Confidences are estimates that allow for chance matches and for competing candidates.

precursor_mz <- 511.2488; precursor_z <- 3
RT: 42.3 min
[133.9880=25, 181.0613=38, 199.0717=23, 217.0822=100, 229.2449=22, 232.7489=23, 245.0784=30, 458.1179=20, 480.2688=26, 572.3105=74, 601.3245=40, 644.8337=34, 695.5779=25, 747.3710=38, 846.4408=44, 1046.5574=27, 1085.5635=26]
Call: DESGPSIVHRKC[Carbamidomethyl]F, probability 99%
Modified residues: carbamidomethylation on C12
Molecular formula: C65H102N20O21S
Calculated mass: 1530.7249 Da
Precursor error: -0.2 ppm
Matched intensity: 55%
Cleavages seen: 6 of 12
Observed mass: 1530.725 Da
Residues whose order the peaks leave open: D1-E2, S3-G4, H9-F13
What each peak is: 217.08 = a2+, 245.08 = b2+, 480.27 = y7++, 572.31 = y9++, 747.37 = y5+, 846.44 = y6+, 1046.56 = y8+

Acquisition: The sample under study is from Trichoplusia ni. Experimental condition: strain: High Five cells; material: purified recombinant human UBR4/KCMF1/CALM1 complex with copurified insect proteins; extract: HisTrap affinity and size-exclusion purification. Proteins were digested with Asp-N. The mass spectrometer used was Orbitrap Exploris 480, with HCD as the fragmentation method.